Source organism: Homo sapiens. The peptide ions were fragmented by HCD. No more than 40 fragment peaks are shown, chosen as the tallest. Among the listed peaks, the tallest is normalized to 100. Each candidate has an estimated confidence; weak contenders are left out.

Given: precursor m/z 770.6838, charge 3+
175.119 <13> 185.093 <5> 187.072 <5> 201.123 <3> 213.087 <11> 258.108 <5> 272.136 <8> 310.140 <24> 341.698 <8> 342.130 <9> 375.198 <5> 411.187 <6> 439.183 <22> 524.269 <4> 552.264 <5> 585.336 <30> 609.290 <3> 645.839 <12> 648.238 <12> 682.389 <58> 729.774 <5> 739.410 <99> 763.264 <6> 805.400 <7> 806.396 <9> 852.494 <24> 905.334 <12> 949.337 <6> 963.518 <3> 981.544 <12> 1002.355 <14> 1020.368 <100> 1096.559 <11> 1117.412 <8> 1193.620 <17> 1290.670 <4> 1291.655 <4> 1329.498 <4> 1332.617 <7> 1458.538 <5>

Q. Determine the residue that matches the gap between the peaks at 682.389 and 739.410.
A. Measured gap 57.021 versus residue mass 57.021: a match to glycine (G).

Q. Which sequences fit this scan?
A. AGEDC[+57.0215]RSEDPPDELGPPLAER [0.99]

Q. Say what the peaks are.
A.
- y1, 175.119
- DP-CO internal, 185.093
- GE internal, 187.072
- DP internal, 213.087
- b3, 258.108
- DPP internal, 310.140
- y6++, 341.698
- EDP internal, 342.130
- y3, 375.198
- EDPP internal, 439.183
- PPDEL internal, 552.264
- y5, 585.336
- PPDELG internal, 609.290
- y12++, 645.839
- y6, 682.389
- b13++, 729.774
- y7, 739.410
- y8, 852.494
- b8, 905.334
- y9-H2O, 963.518
- y9, 981.544
- b9-H2O, 1002.355
- b9, 1020.368
- y10, 1096.559
- b10, 1117.412
- y11, 1193.620
- y12, 1290.670
- b12, 1329.498
- b13, 1458.538

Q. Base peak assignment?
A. What appears at m/z 1020.368 is b9, namely the first 9 residues (AGEDCRSED), charge 1+.

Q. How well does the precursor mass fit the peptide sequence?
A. Expected m/z 770.6816; deviation +2.8 ppm.

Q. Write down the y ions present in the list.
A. y1, y3, y5, y6, y7, y8, y9, y10, y11 and y12.